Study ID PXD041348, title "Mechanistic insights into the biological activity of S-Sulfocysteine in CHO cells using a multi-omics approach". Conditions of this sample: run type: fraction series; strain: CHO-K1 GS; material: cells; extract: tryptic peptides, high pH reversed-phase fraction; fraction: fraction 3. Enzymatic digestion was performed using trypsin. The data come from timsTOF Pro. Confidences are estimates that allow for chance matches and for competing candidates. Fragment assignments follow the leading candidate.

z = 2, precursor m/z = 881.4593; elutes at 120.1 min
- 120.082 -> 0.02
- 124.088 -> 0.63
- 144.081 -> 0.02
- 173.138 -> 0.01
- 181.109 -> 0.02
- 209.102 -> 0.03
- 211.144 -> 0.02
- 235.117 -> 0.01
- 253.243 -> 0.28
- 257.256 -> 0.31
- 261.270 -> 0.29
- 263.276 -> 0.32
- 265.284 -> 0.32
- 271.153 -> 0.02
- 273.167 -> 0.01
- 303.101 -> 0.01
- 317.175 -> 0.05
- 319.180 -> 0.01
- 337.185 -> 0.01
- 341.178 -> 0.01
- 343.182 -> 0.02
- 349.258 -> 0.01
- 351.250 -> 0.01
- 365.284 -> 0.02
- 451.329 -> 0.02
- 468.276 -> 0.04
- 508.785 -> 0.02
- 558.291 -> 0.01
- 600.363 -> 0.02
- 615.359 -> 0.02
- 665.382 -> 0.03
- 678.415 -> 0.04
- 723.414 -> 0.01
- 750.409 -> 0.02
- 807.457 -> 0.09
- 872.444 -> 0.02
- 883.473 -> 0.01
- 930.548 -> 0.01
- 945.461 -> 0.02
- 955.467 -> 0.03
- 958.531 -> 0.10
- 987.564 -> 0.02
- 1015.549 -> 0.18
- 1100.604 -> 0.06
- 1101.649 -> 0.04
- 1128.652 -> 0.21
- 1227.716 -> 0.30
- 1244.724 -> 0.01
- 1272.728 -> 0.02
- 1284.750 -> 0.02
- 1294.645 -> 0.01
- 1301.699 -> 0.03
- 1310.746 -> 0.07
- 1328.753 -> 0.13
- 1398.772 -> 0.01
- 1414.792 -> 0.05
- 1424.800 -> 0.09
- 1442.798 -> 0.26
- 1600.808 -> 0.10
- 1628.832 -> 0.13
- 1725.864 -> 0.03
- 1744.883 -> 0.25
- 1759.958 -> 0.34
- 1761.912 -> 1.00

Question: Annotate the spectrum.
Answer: 468.276 [b1], 678.415 [b3], 807.457 [b4], 955.467 [y8], 1227.716 [b8], 1294.645 [y11], 1310.746 [b9-H2O], 1328.753 [b9], 1442.798 [b10], 1761.912 [parent]

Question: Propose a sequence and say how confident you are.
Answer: (+304.21)-YPIEHGIITNWD (99%)

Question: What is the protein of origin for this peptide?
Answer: Actin, cytoplasmic 1 (H671_8g19562, A0A061HWQ2), residues 564 to 575; the same sequence is also encoded elsewhere (other genes: 9).